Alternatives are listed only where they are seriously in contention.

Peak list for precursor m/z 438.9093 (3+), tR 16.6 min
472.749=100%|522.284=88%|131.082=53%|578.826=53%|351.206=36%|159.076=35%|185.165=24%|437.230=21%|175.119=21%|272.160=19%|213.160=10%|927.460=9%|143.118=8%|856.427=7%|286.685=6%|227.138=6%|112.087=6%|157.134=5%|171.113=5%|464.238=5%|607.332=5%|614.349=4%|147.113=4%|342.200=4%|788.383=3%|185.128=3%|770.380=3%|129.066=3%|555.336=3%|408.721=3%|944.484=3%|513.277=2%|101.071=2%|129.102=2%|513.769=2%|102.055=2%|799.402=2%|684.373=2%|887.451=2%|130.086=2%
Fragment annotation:
* 175.119 = y1 +R
* 286.685 = y4²⁺ +QLR
* 351.206 = y5²⁺ +E
* 408.721 = y6²⁺ +D
* 437.230 = y7²⁺ +G
* 944.484 = y8 +A
* 472.749 = y8²⁺
* 522.284 = y9²⁺ +V
* 578.826 = y10²⁺ +L
* 614.349 = y11²⁺ +A
* 159.076 = b2 +SA
* 272.160 = b3 +L
* 555.336 = y4-NH3
* 684.373 = y5-NH3
* 342.200 = y5-H2O²⁺
* 799.402 = y6-NH3
* 856.427 = y7-NH3
* 927.460 = y8-NH3
* 464.238 = y8-NH3²⁺
* 513.277 = y9-H2O²⁺
* 513.769 = y9-NH3²⁺
* 131.082 = a2
* 129.066 = internal-AG
* 143.118 = internal-VA-CO
* 157.134 = internal-AL-CO
* 171.113 = internal-VA
* 185.128 = internal-AL
* 185.165 = internal-LV-CO
* 213.160 = internal-LV
* 101.071 = imm(Q)
* 102.055 = imm(E)
* 112.087 = imm(R-NH3)
Possible peptides: {"SALVAGDEQLRR": "99%"}
Mods: none; Elemental formula: C54H95N19O19; Calculated monoisotopic mass: 1313.7052 Da; Mass error: +0.7 ppm; Share of listed intensity explained: 95%; Cleavages seen: 9 of 11; From protein: Efflux transporter, HAE1 family, outer membrane efflux protein (MXAN_5030, Q1D2D8); Taxon: Myxococcus xanthus; Observed mass: 1313.706 Da; Residues whose order the peaks leave open: Q9-R11

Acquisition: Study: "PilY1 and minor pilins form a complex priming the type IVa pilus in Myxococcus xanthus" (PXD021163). Biological source: Myxococcus xanthus DK 1622. Experimental condition: strain: DK1622 derivative. For digestion, trypsin was used. Tandem mass spectra were obtained on Q Exactive.